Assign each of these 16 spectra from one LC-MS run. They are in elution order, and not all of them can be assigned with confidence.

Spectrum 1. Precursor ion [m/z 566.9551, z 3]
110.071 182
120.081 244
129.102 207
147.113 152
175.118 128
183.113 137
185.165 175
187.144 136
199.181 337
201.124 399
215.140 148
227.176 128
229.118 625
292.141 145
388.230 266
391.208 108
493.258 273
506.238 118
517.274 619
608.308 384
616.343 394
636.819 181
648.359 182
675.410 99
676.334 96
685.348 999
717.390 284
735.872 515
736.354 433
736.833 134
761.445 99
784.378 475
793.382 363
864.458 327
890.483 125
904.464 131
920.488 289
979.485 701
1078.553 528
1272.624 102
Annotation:
175.12,y1 +R
388.23,y3 +VN
517.27,y4 +E
616.34,y5 +V
717.39,y6 +T
864.46,y7 +F
979.49,y8 +D
1078.55,y9 +V
608.31,y10^2 +H
1272.62,y11 +G
636.82,y11^2
685.35,y12^2 +P
735.87,y13^2 +T
793.38,y14^2 +D
229.12,b2 +ID
784.38,y14-H2O^2
201.12,a2
292.14,internal PGH
391.21,internal PGHV
506.24,internal PGHVD
110.07,imm. H
120.08,imm. F
Best hit: IDTPGHVDFTVEVNR
Certainty: 0.99
Precursor mass error: +3.6 ppm

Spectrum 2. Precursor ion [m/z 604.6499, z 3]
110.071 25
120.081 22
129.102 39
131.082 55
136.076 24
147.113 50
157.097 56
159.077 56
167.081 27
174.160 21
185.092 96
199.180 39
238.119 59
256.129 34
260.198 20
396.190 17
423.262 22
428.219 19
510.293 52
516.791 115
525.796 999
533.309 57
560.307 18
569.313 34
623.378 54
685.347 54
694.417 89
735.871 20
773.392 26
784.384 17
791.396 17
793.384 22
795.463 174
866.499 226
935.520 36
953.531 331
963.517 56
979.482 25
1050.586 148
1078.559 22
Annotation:
979.48,y8
1078.56,y9 +V
685.35,y12^2 +PGH
735.87,y13^2 +T
793.38,y14^2 +D
784.38,y14-H2O^2
199.18,a2
110.07,imm. H
120.08,imm. F
Best hit: IIDTPGHVDFTVEVNR
Certainty: 0.85
Competing matches: none of these [0.15]
Precursor mass error: +3.6 ppm

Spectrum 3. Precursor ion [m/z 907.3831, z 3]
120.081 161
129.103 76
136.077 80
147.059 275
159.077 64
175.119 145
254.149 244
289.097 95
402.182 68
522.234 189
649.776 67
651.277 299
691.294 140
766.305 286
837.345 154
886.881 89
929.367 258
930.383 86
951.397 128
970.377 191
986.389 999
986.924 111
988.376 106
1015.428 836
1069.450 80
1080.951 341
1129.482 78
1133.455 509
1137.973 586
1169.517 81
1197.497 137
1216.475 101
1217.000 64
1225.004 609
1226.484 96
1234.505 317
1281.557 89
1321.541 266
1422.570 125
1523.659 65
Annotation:
175.12,y1 +R
522.23,y4 +SME
651.28,y5 +E
766.31,y6 +D
929.37,y7 +Y
986.39,y8 +G
1133.46,y9 +F
1234.51,y10 +T
1321.54,y11 +S
1422.57,y12 +T
1523.66,y13 +T
951.40,y17^2
986.92,y18^2 +A
1015.43,y19^2 +G
1080.95,y20^2 +M
1137.97,y21^2 +N
1225.00,y22^2 +C[+71.0371]
1281.56,y23^2 +I
159.08,b2 +GT
691.29,b6
970.38,b9 +GAE[+21.9819]
1069.45,b10 +V
1197.50,b12 +GA
254.15,b3-H2O
1169.52,a12
289.10,internal C[+71.0371]N
402.18,internal IC[+71.0371]N
120.08,imm. F
136.08,imm. Y
Best hit: GTIC(pam)NMGAEVGATTSTFGYDESMER and a sodium ion in place of a proton (+21.982 Da), position not fixed by the fragments
Certainty: 0.40
Competing matches: none of these [0.60]

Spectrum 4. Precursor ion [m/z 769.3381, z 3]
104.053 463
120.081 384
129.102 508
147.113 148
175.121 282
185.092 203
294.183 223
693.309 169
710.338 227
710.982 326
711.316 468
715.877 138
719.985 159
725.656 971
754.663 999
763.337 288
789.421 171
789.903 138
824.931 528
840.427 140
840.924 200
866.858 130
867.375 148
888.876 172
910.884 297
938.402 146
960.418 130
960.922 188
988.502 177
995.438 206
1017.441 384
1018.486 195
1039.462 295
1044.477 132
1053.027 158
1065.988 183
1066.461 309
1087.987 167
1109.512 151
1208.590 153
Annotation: none
Best hit: unknown

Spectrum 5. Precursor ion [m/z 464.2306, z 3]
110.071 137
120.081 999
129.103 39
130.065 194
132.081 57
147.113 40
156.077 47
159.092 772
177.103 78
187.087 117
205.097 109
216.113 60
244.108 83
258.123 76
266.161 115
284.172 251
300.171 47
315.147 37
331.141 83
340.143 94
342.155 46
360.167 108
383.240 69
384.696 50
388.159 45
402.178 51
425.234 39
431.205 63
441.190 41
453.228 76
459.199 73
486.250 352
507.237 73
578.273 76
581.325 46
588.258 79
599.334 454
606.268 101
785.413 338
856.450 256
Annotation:
147.11,y1 +K
284.17,y2 +H
383.24,y3 +V
486.25,y4 +C
599.33,y5 +L
300.17,y5^2
785.41,y6 +W
856.45,y7 +A
205.10,b2 +FG
606.27,b6
129.10,y1-H2O
266.16,y2-H2O
384.70,y6-NH3^2
187.09,b2-H2O
331.14,b4-H2O
588.26,b6-H2O
177.10,a2
578.27,a6
216.11,internal GW-CO
244.11,internal GW
258.12,internal WA
315.15,internal GWA
340.14,internal CVH
388.16,internal GSGW
402.18,internal SGWA
453.23,internal LCVH
110.07,imm. H
120.08,imm. F
159.09,imm. W
Best hit: FGSGWAWLCVHK
Certainty: 0.90

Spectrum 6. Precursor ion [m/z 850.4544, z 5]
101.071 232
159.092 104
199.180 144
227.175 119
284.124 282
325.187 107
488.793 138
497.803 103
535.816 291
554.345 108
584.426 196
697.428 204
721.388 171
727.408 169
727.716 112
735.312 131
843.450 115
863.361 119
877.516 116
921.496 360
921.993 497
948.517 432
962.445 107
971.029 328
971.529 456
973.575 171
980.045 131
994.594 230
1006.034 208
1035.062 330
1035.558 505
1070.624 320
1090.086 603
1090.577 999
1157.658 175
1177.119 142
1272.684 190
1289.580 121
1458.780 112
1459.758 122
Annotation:
973.58,y8
1070.62,y9 +P
535.82,y9^2
1157.66,y10 +S
1272.68,y11 +D
1458.78,y12 +W
843.45,y14^2 +NL
948.52,y16^2 +PI
1006.03,y17^2 +D
1090.09,y19^2 +PA
227.18,b2 +II
697.43,b6
994.59,b9 +PTV
497.80,b9^2
554.35,b10^2 +L
921.50,b16^2
971.03,b17^2 +V
1035.56,b18^2 +Q(deam)
1177.12,b21^2 +PAD
877.52,b8-H2O
488.79,b9-H2O^2
199.18,a2
284.12,internal PAD
325.19,internal PIN
159.09,imm. W
921.99,b16^2 isotope
971.53,b17^2 isotope
Best hit: IINKDLPTVLVYGHYDVQ(deam)PADPINLWDSPPYEPVIKK
Certainty: 0.55
Competing matches: IINKDLPTVLVYGHYDVQPADPINLWDSPPYEPVIKK at M+1 [0.30]; none of these [0.15]

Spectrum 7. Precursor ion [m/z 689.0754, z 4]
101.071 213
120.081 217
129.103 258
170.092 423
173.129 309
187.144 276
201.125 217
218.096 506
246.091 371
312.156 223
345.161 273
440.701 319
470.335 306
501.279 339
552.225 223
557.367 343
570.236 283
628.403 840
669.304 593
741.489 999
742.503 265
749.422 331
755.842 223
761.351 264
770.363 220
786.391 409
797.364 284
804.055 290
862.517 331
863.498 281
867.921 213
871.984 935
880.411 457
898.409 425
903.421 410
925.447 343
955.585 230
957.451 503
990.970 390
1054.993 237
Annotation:
501.28,y4
786.39,y7 +GPM
925.45,y18^2
990.97,y19^2 +M
1054.99,y20^2 +Q
246.09,b2 +NM
345.16,b3 +V
218.10,a2
101.07,imm. Q
Best hit: NMVTGAAQMDGAILVVAATDGPMPQTR and a calcium ion in place of two protons (+37.947 Da), position not fixed by the fragments
Certainty: 0.40
Competing matches: none of these [0.60]

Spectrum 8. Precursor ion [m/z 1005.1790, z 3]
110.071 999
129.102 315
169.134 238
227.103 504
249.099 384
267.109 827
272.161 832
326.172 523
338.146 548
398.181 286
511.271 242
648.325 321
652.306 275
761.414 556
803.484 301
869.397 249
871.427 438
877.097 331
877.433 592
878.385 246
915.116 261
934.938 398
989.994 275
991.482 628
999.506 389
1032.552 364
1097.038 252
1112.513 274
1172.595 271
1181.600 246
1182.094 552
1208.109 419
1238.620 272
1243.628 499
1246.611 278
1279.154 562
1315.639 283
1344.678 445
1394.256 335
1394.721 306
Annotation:
272.16,y3 +PVG
1181.60,y21^2
267.11,b2 +EH
338.15,b3 +A
652.31,b6 +TNV
934.94,b17^2
991.48,b18^2 +L
1097.04,b20^2 +PN
1246.61,b22^2 +WL
1172.60,y21-H2O^2
1279.15,y23-H2O^2
249.10,b2-H2O
869.40,b16-H2O^2
999.51,precursor-NH3^3
398.18,internal PNW
648.33,internal PNWLH
761.41,internal PNWLHI
110.07,imm. H
1182.09,y21^2 isotope
Best hit: EHATNVGTMFRDPNNALLPNWLHIPVG
Certainty: 0.90
Precursor mass error: +4.1 ppm

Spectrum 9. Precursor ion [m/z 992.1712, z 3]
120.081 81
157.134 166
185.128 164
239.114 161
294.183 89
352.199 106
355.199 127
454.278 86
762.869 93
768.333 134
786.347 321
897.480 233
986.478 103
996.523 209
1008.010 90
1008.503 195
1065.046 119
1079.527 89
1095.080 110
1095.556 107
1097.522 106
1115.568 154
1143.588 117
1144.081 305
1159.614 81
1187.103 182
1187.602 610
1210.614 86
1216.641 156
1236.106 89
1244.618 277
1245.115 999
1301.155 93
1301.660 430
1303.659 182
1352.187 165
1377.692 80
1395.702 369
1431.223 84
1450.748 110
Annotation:
454.28,y4
897.48,y8
1159.61,y10 +YV
1216.64,y11 +G
1303.66,y12 +S
1450.75,y13 +F
1095.08,y20^2
239.11,b2 +TH
352.20,b3 +L
786.35,b7
1097.52,b10 +PLT
1210.61,b11 +L
1395.70,b13 +GQ
762.87,b14^2 +E
768.33,b7-H2O
1079.53,b10-H2O
1377.69,b13-H2O
986.48,precursor-NH3^3
120.08,imm. F
Best hit: THLM(ox)DATPLTLGQEFSGYVSQLDHGLK
Certainty: 0.90
Precursor mass error: +12.6 ppm

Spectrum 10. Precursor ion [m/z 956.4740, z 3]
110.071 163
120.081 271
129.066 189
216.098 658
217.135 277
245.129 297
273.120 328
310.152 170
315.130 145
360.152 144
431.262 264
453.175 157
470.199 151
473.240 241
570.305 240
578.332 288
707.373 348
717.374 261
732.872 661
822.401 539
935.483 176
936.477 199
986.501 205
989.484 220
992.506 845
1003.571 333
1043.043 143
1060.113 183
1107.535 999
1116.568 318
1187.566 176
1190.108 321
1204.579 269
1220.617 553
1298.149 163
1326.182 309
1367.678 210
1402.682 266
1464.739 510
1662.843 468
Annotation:
431.26,y4
578.33,y5 +F
707.37,y6 +E
822.40,y7 +D
935.48,y8 +L
992.51,y9 +G
1107.54,y10 +D
1220.62,y11 +L
1367.68,y12 +F
1464.74,y13 +P
732.87,y13^2
1662.84,y15 +PT
986.50,y18^2 +THA
1043.04,y19^2 +I
1116.57,y20^2 +F
1190.11,y21^2 +F
216.10,b2 +TN
273.12,b3 +G
360.15,b4 +S
1204.58,b11
1402.68,b13 +PT
470.20,b5-H2O
217.14,internal PF-CO
245.13,internal PF
310.15,internal THA
473.24,internal PFLD
110.07,imm. H
120.08,imm. F
Best hit: TNGSQFFITHAPTPFLDGLDEFGNLK at M+1
Certainty: 0.99

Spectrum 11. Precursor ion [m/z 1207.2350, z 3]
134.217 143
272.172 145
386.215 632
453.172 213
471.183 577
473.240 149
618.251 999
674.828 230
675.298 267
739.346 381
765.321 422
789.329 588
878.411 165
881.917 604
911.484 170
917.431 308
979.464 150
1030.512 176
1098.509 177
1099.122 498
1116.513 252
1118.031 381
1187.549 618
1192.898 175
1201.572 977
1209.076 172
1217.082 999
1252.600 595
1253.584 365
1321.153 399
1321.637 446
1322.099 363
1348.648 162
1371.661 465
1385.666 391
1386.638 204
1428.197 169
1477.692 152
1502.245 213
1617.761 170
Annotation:
272.17,y2 +PR
386.22,y3 +N
675.30,y5 +C[+71.0371]D
789.33,y6 +N
917.43,y7 +K
1030.51,y8 +L
1201.57,y10 +GN
1348.65,y11 +F
674.83,y11^2
1477.69,y12 +E
739.35,y12^2
881.92,y15^2 +GLD
1118.03,y19^2
1217.08,y21^2 +PT
1252.60,y22^2 +A
1371.66,y24^2 +TH
1428.20,y25^2 +I
471.18,b5
618.25,b6 +F
765.32,b7 +F
878.41,b8 +I
979.46,b9 +T
1116.51,b10 +H
1187.55,b11 +A
1385.67,b13 +PT
1617.76,b29^2
453.17,b5-H2O
1098.51,b10-H2O
473.24,internal PFLD
Best hit: TN[-17.0265]GSQFFITHAPTPFLDGLDEFGNLKNC[+71.0371]DNPR
Certainty: 0.30
Competing matches: TNGSQ[-17.0265]FFITHAPTPFLDGLDEFGNLKNC[+71.0371]DNPR [0.05]; none of these [0.65]

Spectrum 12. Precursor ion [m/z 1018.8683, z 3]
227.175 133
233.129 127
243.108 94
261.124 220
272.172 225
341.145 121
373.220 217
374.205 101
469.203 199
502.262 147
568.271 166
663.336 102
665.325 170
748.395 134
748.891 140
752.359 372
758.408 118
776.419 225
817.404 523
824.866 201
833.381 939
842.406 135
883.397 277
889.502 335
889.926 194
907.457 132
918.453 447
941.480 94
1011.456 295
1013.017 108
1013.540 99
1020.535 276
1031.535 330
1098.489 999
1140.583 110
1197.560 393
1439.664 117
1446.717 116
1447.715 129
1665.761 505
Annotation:
817.40,y8
918.45,y9 +T
1031.54,y10 +I
1446.72,y14
1140.58,b10
748.40,b14^2
1013.54,y10-H2O
748.89,b14^2 isotope
1447.72,y14 isotope
Best hit: AKNLNEVEEIAGNIIGMNLITPQTSAEGK
Certainty: 0.60
Competing matches: none of these [0.40]

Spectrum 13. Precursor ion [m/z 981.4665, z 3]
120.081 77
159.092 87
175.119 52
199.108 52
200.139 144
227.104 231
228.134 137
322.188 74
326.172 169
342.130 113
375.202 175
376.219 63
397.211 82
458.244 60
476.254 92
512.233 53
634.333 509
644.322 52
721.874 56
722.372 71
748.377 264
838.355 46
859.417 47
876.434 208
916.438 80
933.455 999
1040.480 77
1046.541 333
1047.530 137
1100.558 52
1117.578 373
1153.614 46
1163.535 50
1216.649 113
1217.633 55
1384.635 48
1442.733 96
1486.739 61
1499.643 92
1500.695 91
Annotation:
175.12,y1 +R
322.19,y2 +F
634.33,y5 +PTN
748.38,y6 +N
876.43,y7 +Q
933.46,y8 +G
1046.54,y9 +I
1117.58,y10 +A
1216.65,y11 +V
1442.73,y13 +PE
721.87,y13^2
228.13,b2 +NL
375.20,b3 +F
476.25,b4 +T
1040.48,b8
1384.64,b11 +TGW
1100.56,y10-NH3
458.24,b4-H2O
644.32,b5-H2O
859.42,b7-H2O
200.14,a2
199.11,internal PT
227.10,internal PE
326.17,internal PEV
342.13,internal DPE
397.21,internal PEVA
120.08,imm. F
159.09,imm. W
722.37,y13^2 isotope
Best hit: NLFTWTNYTGWDPEVAIGQNPTNFR at M+1
Certainty: 0.80
Competing matches: NLFTWTN(deam)YTGWDPEVAIGQNPTNFR [0.05]

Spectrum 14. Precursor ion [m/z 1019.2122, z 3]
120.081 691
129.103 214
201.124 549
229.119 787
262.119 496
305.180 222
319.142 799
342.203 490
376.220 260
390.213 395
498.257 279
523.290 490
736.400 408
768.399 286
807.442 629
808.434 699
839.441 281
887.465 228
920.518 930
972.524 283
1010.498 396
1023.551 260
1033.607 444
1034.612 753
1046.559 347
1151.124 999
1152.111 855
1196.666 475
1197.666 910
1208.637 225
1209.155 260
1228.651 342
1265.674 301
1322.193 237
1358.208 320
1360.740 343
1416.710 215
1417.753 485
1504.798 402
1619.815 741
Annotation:
498.26,y4
1023.55,y10
887.47,y17^2
972.52,y19^2 +GI
1151.12,y22^2 +PLF
1322.19,y25^2 +NNN
229.12,b2 +DI
342.20,b3 +I
129.10,y1-H2O
201.12,a2
120.08,imm. F
Best hit: DIIANNNPLFGICLGHQVIALANGVSTYK
Certainty: 0.90

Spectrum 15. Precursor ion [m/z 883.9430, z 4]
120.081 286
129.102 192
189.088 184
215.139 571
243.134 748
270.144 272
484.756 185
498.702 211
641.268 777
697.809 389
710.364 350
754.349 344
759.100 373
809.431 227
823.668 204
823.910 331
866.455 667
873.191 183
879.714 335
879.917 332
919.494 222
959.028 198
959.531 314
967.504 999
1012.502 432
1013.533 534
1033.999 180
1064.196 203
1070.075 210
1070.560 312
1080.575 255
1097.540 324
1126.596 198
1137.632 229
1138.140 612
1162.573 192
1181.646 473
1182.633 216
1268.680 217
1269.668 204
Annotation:
710.36,y5
809.43,y6 +V
866.46,y7 +G
967.50,y8 +T
1080.58,y9 +I
1181.65,y10 +T
1268.68,y11 +S
919.49,y17^2
1013.53,y19^2 +GM
1070.08,y20^2 +I
1126.60,y21^2 +I
243.13,b2 +IE
1097.54,b22^2
129.10,y1-H2O
215.14,a2
189.09,internal ST
120.08,imm. F
Best hit: IETGVANTGDAVDIIGMGAEKLASTITGVEMFRK + a potassium ion in place of a proton (+37.956 Da) (site open)
Certainty: 0.40
Competing matches: none of these [0.60]

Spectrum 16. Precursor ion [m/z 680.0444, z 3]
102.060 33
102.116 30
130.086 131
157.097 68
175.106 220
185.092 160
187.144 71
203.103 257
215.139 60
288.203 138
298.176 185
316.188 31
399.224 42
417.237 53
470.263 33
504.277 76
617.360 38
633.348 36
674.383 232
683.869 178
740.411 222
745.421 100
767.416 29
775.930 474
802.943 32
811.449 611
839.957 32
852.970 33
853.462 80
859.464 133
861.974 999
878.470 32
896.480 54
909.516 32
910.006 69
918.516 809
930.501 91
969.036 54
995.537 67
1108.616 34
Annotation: none
Best hit: unidentified

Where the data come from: Species in the dataset: Cellulophaga lytica and Pseudosulfitobacter pseudonitzschiae. Experimental condition: material: cells from agar colonies; medium: RMAR agar (1.2% agar). Enzyme used for proteolysis: trypsin. Instrument = Orbitrap Exploris 480; fragmentation = HCD.